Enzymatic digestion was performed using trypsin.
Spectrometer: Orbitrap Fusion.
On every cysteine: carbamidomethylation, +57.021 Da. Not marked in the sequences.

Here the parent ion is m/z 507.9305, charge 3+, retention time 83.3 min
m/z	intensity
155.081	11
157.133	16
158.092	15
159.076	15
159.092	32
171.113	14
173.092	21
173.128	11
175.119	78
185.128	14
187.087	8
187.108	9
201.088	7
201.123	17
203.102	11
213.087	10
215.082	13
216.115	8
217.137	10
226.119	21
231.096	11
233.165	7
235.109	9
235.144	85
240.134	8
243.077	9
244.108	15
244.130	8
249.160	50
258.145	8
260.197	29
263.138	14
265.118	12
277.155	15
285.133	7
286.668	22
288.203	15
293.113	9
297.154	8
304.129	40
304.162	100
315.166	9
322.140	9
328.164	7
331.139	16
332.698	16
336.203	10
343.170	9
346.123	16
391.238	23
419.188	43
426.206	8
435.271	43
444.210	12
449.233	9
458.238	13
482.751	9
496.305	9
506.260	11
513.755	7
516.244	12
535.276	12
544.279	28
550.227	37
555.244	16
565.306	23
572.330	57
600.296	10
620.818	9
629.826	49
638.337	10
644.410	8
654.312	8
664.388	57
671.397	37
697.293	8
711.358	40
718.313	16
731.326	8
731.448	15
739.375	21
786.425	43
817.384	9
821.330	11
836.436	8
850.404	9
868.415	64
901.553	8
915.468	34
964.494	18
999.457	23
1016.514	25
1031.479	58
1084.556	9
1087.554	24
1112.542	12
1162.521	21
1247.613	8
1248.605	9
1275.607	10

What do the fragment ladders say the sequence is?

The precursor, m/z 507.9305 with charge state 3+, has neutral mass 1520.770 Da.

Reading from the C-terminal end, the y series starts at water plus a proton (19.018):
y1 175.119: +156.101 = R
y2 288.203: +113.084 = L/I
y3 435.271: +147.068 = F
y4 572.330: +137.059 = H
y5 671.397: +99.067 = V
y6 786.425: +115.028 = D
y7 915.468: +129.043 = E
y8 1016.514: +101.046 = T
y9 1087.554: +71.040 = A
Last y -> MH+ (whole peptide): 434.22 = a gap that this step does not resolve

The b series goes from the N-terminus, and its starting value is a proton (1.007):
b2 159.076: +158.069 = a gap that fits A + S, or G + T (order open)
b3 322.140: +163.064 = Y
b5 506.260: +184.120 = a gap that fits A + L/I (order open)

b 322.140 plus y 1087.554 differs from the neutral mass plus two protons by 113.09 = L/I

These singly charged ions give only part of the sequence: {158.069}YLATEDVHFLR. I and L are not distinguished.

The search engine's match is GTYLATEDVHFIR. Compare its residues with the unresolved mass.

GT accounts for the 158.069 gap (calc. 158.069).
Total: 1520.762 Da calculated, 1520.770 Da from the precursor.

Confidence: strong, 90%
Peak identities: 158.092 y1-NH3 | 159.076 b2 | 175.119 y1 | 286.668 y4++ | 288.203 y2 | 304.129 b3-H2O | 322.140 b3 | 336.203 y5++ | 346.123 TED internal | 435.271 y3 | 449.233 y7-H2O++ | 458.238 y7++ | 506.260 b5 | 535.276 y9-H2O++ | 544.279 y9++ | 572.330 y4 | 671.397 y5 | 786.425 y6 | 915.468 y7 | 1016.514 y8 | 1087.554 y9
Probably mixed in: DKAEFDDFMDER, 3+, precursor 506.55. Ions: 244.130 b2 | 304.162 y2 | 315.166 b3 | 419.188 y3 | 444.210 b4 | 550.227 y4 | 697.293 y5 | 821.330 b7